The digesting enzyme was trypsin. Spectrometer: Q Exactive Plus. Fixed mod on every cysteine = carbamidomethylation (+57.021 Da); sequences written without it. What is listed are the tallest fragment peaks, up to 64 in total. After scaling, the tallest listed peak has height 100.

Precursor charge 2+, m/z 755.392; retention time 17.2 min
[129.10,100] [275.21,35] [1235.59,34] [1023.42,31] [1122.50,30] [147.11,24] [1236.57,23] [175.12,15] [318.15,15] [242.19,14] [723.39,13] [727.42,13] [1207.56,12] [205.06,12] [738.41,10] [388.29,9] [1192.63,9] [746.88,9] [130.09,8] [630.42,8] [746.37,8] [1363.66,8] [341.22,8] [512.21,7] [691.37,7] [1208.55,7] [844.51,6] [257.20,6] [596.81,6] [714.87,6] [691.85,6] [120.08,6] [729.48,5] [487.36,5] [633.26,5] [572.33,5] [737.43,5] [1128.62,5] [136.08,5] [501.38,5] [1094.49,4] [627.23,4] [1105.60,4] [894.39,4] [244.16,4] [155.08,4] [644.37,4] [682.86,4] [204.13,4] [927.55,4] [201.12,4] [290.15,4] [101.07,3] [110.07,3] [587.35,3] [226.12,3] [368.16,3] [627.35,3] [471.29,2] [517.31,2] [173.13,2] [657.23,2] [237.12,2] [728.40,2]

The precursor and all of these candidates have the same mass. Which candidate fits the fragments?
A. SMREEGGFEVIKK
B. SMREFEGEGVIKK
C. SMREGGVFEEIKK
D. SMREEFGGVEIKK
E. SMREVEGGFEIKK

It's A: SMREEGGFEVIKK.

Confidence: almost certain
Annotated peaks: 120.08 [F immonium], 129.10 [y1-H2O], 130.09 [y1-NH3], 147.11 [y1], 257.20 [y2-H2O], 275.21 [y2], 388.29 [y3], 487.36 [y4], 512.21 [b9²⁺], 633.26 [b5], 746.37 [prec-H2O²⁺], 746.88 [prec-NH3²⁺], 894.39 [b8], 1023.42 [b9], 1094.49 [a10], 1122.50 [b10], 1235.59 [b11], 1363.66 [b12]